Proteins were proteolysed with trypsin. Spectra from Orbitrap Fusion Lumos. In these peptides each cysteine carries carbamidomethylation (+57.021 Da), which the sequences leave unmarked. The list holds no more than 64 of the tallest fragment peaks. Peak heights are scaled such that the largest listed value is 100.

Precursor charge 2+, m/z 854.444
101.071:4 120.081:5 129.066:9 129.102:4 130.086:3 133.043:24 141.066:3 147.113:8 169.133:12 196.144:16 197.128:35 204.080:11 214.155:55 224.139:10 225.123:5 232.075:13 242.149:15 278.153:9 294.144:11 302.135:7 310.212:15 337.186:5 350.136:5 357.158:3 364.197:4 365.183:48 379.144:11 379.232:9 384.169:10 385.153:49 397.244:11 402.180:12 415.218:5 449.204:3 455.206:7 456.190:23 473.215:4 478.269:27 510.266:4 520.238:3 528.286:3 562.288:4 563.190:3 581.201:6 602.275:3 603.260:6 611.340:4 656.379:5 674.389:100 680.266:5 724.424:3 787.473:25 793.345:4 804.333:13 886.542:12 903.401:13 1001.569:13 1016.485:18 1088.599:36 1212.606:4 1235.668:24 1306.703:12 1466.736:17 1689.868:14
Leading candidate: QICAFSDVLPVLSMK
Confidence: 99%
Modifications: only the fixed ones
Chemical formula: C76H126N18O22S2
Measured neutral mass: 1706.873 Da
Peak labels: 101.071 a1, 120.081 imm(F), 129.102 y1-H2O, 130.086 y1-NH3, 133.043 imm(C(cam)), 147.113 y1, 169.133 PV-CO internal, 197.128 PV internal, 204.080 CA-CO internal, 214.155 a2, 224.139 b2-H2O, 225.123 b2-NH3, 232.075 CA internal, 242.149 b2, 278.153 y2, 302.135 SDV internal, 310.212 VLP internal, 350.136 FSD internal, 365.183 y3, 379.144 CAF internal, 384.169 b3-H2O, 385.153 b3-NH3, 397.244 PVLS internal, 402.180 b3, 415.218 SDVL internal, 449.204 FSDV internal, 455.206 b4-H2O, 456.190 b4-NH3, 473.215 b4, 478.269 y4, 528.286 PVLSM internal, 602.275 b5-H2O, 603.260 b5-NH3, 656.379 y6-H2O, 674.389 y6, 787.473 y7, 804.333 b7-H2O, 886.542 y8, 903.401 b8-H2O, 1001.569 y9, 1016.485 b9-H2O, 1088.599 y10, 1212.606 b11-H2O, 1235.668 y11, 1306.703 y12, 1466.736 y13